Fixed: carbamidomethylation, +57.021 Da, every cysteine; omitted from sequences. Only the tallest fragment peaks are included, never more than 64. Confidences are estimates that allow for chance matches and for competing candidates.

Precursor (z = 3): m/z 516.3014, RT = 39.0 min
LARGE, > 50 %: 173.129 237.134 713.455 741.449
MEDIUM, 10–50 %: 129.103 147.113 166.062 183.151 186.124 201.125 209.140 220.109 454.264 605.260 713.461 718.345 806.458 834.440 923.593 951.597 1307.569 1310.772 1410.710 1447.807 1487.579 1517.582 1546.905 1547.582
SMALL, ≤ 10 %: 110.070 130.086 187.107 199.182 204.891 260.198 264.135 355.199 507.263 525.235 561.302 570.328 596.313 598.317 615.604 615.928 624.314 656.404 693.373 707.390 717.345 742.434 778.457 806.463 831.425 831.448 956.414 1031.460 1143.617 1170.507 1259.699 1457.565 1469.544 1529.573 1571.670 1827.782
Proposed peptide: VHSSGKPIPAS(+27.99)VVLK (confidence 35%); alternatively VHSS(+27.99)GKPIPASVVLK (confidence 25%); alternatively VHS(+27.99)SGKPIPASVVLK (confidence 25%)
Neutral mass: 1545.882 Da
Assigned peaks (first sequence):
110.070 imm. H
129.103 y1-H2O
130.086 y1-NH3
147.113 y1
209.140 a2
237.134 b2
260.198 y2
596.313 b6
693.373 b7
741.449 y7
778.457 a8
806.458 b8
951.597 y9
1310.772 y13
1447.807 y14
1546.905 precursor

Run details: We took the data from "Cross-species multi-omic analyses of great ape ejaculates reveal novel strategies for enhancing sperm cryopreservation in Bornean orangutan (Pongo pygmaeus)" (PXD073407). The study's record names Pan troglodytes and Pongo pygmaeus. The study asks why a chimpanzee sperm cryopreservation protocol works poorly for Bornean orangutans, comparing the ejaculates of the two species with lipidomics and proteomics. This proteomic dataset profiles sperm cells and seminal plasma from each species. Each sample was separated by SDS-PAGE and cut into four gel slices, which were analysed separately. Recorded for this sample: material: sperm cells. Digestion protease: trypsin. Tandem mass spectra were obtained on Orbitrap Fusion.